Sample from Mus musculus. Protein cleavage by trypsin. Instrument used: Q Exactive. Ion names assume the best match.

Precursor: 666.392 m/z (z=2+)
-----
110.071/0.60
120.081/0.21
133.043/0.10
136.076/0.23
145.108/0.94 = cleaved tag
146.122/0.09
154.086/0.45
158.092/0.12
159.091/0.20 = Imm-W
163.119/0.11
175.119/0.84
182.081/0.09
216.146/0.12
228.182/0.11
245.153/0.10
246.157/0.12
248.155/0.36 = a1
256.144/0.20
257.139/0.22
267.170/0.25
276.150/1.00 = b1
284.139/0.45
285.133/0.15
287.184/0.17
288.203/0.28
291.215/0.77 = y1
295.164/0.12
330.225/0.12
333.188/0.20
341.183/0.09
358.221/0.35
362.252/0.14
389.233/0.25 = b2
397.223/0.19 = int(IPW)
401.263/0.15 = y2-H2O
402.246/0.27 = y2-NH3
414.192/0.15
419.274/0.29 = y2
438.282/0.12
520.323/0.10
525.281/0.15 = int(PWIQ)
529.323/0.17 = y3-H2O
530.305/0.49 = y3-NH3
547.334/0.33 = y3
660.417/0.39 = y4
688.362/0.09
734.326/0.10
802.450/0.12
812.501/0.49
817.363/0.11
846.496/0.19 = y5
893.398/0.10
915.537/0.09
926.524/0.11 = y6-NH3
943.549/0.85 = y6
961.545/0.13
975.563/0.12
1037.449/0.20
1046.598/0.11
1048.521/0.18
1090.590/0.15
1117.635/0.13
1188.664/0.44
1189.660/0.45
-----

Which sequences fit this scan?
(+144.10)-MIPWIQQK(+144.10)
Posterior probability: 0.99